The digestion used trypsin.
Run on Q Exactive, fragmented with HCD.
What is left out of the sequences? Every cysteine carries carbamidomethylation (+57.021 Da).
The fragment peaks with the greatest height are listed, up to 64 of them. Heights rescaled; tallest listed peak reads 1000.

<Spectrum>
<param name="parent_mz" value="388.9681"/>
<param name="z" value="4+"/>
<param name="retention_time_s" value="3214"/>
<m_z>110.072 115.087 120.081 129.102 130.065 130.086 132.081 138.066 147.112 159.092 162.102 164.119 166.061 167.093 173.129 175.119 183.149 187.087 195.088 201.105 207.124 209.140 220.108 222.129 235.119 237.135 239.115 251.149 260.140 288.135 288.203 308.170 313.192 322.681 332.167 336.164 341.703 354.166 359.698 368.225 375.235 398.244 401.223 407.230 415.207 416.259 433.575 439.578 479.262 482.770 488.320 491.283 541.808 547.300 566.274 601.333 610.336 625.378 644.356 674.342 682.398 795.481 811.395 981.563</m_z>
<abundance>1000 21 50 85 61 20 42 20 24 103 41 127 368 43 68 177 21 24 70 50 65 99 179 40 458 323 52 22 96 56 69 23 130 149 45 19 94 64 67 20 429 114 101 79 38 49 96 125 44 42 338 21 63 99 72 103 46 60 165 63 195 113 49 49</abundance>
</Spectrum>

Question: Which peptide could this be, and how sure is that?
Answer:
  IHPVSWHAHISLR 99%

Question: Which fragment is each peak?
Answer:
mz,ion
175.119,y1
288.203,y2
375.235,y3
488.320,y4
625.378,y5
313.192,y5(2+)
251.149,b2
110.072,imm(H)
159.092,imm(W)

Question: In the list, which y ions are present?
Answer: y1, y2, y3, y4 and y5.

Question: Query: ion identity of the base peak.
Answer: That peak, m/z 110.072, is imm(H): the immonium ion of histidine.

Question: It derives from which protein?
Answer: F5/8 type C domain-containing protein (NEMVEDRAFT_v1g84419, A7RK21), residues 133 to 145.